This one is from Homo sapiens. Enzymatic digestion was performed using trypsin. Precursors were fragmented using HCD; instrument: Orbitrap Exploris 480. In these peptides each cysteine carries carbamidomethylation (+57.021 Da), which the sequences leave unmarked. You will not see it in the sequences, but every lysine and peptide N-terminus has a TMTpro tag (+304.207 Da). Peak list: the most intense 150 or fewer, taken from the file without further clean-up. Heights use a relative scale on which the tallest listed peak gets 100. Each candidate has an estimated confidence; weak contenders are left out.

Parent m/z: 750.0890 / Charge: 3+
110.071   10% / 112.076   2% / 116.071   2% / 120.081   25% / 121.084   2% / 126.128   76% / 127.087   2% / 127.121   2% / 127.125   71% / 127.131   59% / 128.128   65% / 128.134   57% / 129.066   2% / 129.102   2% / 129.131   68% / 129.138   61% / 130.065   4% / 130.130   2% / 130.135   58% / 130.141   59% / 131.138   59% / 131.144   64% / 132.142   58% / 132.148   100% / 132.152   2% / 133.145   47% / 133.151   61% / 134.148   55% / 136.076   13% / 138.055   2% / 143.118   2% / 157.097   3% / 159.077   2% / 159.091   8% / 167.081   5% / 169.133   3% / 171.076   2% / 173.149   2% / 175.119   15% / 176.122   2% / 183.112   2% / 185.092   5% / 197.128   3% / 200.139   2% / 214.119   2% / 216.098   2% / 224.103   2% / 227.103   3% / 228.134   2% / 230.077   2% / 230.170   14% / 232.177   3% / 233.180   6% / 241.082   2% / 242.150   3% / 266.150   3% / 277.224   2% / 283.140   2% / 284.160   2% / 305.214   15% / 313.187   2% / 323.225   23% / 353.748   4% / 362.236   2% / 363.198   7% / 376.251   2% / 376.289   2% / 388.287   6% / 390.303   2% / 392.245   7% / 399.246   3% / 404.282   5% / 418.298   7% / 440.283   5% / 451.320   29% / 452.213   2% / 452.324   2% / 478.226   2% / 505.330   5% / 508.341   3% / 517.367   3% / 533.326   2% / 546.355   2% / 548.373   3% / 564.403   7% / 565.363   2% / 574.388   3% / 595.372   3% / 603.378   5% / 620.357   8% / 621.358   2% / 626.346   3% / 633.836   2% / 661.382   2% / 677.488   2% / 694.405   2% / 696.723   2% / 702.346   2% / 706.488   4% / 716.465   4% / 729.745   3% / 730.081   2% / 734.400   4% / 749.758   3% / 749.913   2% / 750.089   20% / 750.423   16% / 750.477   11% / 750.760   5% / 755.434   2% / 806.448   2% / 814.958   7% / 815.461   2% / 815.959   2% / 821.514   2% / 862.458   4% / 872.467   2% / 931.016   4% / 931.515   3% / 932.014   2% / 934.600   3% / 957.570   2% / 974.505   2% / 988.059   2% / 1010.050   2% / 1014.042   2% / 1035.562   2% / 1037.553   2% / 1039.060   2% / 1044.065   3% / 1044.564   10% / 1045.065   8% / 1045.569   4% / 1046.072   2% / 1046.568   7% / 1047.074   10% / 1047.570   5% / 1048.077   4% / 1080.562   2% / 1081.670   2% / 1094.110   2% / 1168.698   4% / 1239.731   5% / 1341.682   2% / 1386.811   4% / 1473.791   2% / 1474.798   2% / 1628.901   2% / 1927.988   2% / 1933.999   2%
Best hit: SLN[Deamidated]NQFASFIDKVR, very strong
Mods: deamidation on N3
Formula: C89[13C]14H164N22[15N]4O29
Mass error: -2.5 ppm
Bond coverage: 12 of 13
Protein's organism: Homo sapiens
Order not shown by the fragments: K12-V13
Assignments: 132.148 -> tag reporter, 126.128 -> tag reporter, 127.125 -> tag reporter, 129.131 -> tag reporter, 128.128 -> tag reporter, 131.144 -> tag reporter, 129.138 -> tag reporter, 133.151 -> tag reporter, 130.141 -> tag reporter, 127.131 -> tag reporter, 131.138 -> tag reporter, 130.135 -> tag reporter, 132.142 -> tag reporter, 128.134 -> tag reporter, 134.148 -> tag reporter, 133.145 -> tag reporter, 120.081 -> F immonium, 750.089 -> precursor(3+), 750.423 -> precursor(3+)+i, 305.214 -> intact tag, 175.119 -> y1, 620.357 -> b3, 814.958 -> y11(2+), 392.245 -> b1, 1239.731 -> y8, 750.760 -> precursor(3+)+2i, 505.330 -> b2, 862.458 -> b5, 734.400 -> b4, 353.748 -> y3(2+), 1168.698 -> y7, 706.488 -> y3, 1386.811 -> y9, 934.600 -> y5, 127.121 -> tag reporter, 872.467 -> y12(2+), 130.130 -> tag reporter, 621.358 -> b3+i, 132.152 -> tag reporter, 821.514 -> y4, 806.448 -> y11-17(2+), 815.959 -> y11(2+)+2i, 121.084 -> F immonium+i, 1080.562 -> b7, 1081.670 -> y6, 1628.901 -> y11, 176.122 -> y1+i, 815.461 -> y11(2+)+i